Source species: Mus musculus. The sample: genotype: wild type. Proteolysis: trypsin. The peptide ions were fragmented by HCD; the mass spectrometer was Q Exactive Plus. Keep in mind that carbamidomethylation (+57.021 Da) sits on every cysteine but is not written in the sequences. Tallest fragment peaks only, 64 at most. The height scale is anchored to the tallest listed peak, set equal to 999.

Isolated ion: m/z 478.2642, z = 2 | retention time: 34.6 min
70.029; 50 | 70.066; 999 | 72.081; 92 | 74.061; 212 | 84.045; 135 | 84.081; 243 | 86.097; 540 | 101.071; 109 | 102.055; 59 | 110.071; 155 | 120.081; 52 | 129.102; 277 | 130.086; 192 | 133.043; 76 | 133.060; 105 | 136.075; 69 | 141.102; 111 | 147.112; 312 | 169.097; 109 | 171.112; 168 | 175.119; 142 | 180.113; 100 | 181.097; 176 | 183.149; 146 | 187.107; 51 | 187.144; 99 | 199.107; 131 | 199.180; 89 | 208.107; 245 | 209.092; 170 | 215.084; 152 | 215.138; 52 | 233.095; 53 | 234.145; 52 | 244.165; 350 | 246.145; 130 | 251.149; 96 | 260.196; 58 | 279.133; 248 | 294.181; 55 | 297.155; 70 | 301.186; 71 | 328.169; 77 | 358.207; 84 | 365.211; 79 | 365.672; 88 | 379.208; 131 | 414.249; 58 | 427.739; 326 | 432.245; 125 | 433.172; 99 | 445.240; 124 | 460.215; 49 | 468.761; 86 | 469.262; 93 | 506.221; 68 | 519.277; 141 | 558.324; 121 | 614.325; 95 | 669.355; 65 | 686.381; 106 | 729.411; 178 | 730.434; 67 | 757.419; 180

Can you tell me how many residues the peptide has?
10 residues.

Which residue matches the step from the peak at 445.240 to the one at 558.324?
The distance between the peaks is 113.084, which fits the residue mass of leucine or isoleucine (L/I), 113.084.

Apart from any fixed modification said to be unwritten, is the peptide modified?
Nope.

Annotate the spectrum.
y1 +K 147.112; y3 +PG 301.186; y4 +G 358.207; y5 +S 445.240; y6 +L 558.324; y7 +Q 686.381; y8 +A 757.419; y9++ +P 427.739; b2 +TP 199.107; y1-H2O 129.102; y1-NH3 130.086; y2-NH3 187.107; y7-NH3 669.355; b2-H2O 181.097; a1 74.061; a2 171.112; precursor-H2O++ 469.262; internal-PA-CO 141.102; internal-PA 169.097; internal-PAQ 297.155; Imm-P 70.066; Imm-Q-NH3 84.045; Imm-K-NH3 84.081; Imm-L/I 86.097; Imm-Q 101.071

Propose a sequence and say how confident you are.
TPAQLSGPGK (99%)

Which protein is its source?
Protein piccolo (Pclo, Q9QYX7), residues 374 to 383.

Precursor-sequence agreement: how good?
Error in ppm: +0.4 (calculated m/z 478.2640).

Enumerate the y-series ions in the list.
y1, y3, y4, y5, y6, y7, y8 and y9.